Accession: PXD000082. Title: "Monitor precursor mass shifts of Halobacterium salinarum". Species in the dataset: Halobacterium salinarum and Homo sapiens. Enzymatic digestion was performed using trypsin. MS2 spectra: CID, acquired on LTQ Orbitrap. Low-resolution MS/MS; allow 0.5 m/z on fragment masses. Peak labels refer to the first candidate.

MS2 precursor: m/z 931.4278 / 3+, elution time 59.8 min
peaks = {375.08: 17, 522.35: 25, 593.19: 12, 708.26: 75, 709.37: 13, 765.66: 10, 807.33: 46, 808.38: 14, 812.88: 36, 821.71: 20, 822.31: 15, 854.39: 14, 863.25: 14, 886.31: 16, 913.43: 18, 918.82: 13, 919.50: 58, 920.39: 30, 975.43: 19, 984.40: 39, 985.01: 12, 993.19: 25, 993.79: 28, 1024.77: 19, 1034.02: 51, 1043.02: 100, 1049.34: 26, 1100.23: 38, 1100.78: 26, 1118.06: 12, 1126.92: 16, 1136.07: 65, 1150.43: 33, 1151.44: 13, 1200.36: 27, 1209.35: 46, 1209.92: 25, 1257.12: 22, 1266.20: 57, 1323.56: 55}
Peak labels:
* 375.08 = y3
* 522.35 = y4
* 593.19 = y5
* 708.26 = y6
* 709.37 = y6 isotope
* 765.66 = b14^2+
* 807.33 = y7
* 808.38 = y7 isotope
* 812.88 = b15-H2O^2+
* 821.71 = b15^2+
* 863.25 = b16-H2O^2+
* 920.39 = y8
* 984.40 = b18-H2O^2+
* 993.79 = b18^2+
* 1043.02 = b19^2+
* 1049.34 = y9
* 1100.23 = b20^2+
* 1126.92 = b21-H2O^2+
* 1136.07 = b21^2+
* 1150.43 = y10
* 1151.44 = y10 isotope
* 1200.36 = b22-H2O^2+
* 1209.35 = b22^2+
* 1257.12 = b23-H2O^2+
* 1266.20 = b23^2+
* 1323.56 = b24^2+
Proposed peptide: EAHEIEGSTDDEDTLTELVDAFLDK (0.99)
Formula: C118H182N28O50 | Theoretical neutral mass: 2791.2560 Da | Mass error: +2.0 ppm | Bonds covered: 11 of 24 | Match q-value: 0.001 | From protein: DNA repair and recombination protein RadA (radA, Q9HMM4) | Protein positions: 168-192 | Protein's organism: Halobacterium salinarum | Neutral mass: 2791.262 Da | Specificity: one end was not made by the enzyme | Stretches of unproven order: E1-T14